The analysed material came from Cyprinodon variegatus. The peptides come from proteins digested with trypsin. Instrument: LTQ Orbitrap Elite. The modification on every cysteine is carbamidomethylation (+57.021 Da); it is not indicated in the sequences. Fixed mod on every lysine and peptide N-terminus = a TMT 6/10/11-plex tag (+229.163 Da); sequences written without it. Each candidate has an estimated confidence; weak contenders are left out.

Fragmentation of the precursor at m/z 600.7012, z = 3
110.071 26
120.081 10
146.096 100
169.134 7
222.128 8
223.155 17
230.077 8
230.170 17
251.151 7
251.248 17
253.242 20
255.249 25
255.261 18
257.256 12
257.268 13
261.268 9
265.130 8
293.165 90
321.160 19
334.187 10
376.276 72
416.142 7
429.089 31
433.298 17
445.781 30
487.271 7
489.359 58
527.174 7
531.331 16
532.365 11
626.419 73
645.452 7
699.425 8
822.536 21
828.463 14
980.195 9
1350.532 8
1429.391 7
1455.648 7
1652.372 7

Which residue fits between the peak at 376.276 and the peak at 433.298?
The gap comes to 57.022. The residue that fits is glycine (G), residue mass 57.021.

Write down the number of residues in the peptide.
Residue count: 13.

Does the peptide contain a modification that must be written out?
No modification to report.

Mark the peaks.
{"376.28": "y1", "433.30": "y2", "532.37": "y3", "645.45": "y4", "531.33": "b3", "699.43": "b5", "828.46": "b6", "230.17": "whole tag"}

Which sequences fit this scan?
SITPAEIDVLVGK
Reliability: 99%

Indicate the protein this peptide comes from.
Profilin (A0A3Q2DDB5), residues 41 to 53.

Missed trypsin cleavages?
Zero missed sites.